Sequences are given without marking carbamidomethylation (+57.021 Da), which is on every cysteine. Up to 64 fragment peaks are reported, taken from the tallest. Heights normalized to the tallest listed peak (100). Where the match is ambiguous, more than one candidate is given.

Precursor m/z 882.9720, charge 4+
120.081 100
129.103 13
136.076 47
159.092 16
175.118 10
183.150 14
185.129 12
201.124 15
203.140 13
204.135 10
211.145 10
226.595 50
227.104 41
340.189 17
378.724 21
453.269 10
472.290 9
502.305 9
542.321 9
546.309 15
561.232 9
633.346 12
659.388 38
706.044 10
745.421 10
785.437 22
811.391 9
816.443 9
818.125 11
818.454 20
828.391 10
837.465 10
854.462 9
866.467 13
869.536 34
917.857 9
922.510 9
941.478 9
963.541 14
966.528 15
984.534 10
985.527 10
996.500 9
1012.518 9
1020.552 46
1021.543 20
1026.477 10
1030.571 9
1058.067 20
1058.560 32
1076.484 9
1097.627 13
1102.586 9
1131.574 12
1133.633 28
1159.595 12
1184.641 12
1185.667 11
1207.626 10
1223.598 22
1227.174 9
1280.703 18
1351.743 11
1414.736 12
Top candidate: FRLEIPILDDDSPSSLSQLAFSIFHDLPISR
Assignment confidence: strong, 90%
Modifications: none | Elemental formula: C161H250N40O49 | Monoisotopic mass: 3527.8300 Da | Mass error: +8.2 ppm | Matched intensity: 36% | Bond coverage: 12 of 30 | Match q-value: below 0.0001 | Taxon: Arabidopsis thaliana | Precursor neutral mass: 3527.859 Da | Residues the ladder does not order: F1-E4, L8-D9, D10-S12, P13-S15, L16-F21, S22-I23, H25-L27, P28-S30
Peak annotations:
120.081 imm. F
175.118 y(1)
340.189 internal EIP
378.724 b(6)^2
472.290 y(4)
546.309 b(4)
659.388 b(5)
837.465 y(7)
869.536 b(7)
922.510 y(16)^2
966.528 y(8)-18
984.534 y(8)
1058.067 y(19)^2
1058.560 y(19)^2 isotope
1097.627 b(9)
1184.641 y(10)
1207.626 b(22)-18^2
1414.736 b(12)

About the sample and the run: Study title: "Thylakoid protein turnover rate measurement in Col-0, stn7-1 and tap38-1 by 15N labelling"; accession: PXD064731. The sample was taken from Arabidopsis thaliana. Sample details: strain: Col-0; genotype: wild type; treatment: 15N metabolic labelling. Peptides were produced with trypsin as the protease. Fragmentation by HCD; spectra measured on Orbitrap Exploris 240.